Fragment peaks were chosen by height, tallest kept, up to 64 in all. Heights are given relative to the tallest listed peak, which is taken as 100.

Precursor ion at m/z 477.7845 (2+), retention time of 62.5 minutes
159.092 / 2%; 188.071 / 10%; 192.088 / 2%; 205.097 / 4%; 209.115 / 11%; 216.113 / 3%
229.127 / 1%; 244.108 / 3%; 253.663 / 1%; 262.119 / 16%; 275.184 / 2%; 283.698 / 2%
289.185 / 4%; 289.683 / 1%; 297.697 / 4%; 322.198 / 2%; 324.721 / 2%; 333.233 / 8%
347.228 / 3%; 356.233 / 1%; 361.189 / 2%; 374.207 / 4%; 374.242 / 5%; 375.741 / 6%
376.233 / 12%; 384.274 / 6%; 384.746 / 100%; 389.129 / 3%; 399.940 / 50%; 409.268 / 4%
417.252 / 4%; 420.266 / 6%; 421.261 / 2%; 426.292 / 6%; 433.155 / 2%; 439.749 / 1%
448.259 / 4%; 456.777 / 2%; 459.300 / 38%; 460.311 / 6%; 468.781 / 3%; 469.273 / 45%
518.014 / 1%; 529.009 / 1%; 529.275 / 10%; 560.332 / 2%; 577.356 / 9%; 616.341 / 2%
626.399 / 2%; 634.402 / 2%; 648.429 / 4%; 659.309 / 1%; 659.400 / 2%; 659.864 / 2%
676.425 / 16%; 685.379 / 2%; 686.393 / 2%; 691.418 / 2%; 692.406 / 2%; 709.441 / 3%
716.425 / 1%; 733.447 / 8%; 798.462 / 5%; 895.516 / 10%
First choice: RIRPAVGW (0.99)
Elemental formula: C44H71N15O9
Calculated monoisotopic mass: 953.5559 Da
Explained intensity: 32%
Backbone bonds with an ion: 6 of 7
Source protein: Lysyl oxidase homolog 3 (LOXL3, P58215)
Protein positions: 170-177
Measured neutral mass: 953.554 Da
Assignments: 159.092 [imm(W)]; 205.097 [y_1]; 244.108 [y_2-H2O]; 253.663 [b_4-NH3^2]; 262.119 [y_2]; 289.185 [b_5-NH3^2]; 297.697 [b_5^2]; 347.228 [b_6^2]; 361.189 [y_3]; 375.741 [b_7^2]; 409.268 [b_3-NH3]; 426.292 [b_3]; 468.781 [prec-H2O^2]; 469.273 [prec-NH3^2]; 529.275 [y_5]; 577.356 [b_5-NH3]; 676.425 [b_6-NH3]; 685.379 [y_6]; 733.447 [b_7-NH3]; 798.462 [y_7]

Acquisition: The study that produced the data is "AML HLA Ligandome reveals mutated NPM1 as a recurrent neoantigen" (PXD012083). The sample derives from Homo sapiens. Recorded for this sample: material: peripheral blood mononuclear cells; clinical group: acute myeloid leukemia; extract: HLA-bound peptides (immunoprecipitation). The peptides were measured without protease digestion. The fragmentation method was CID.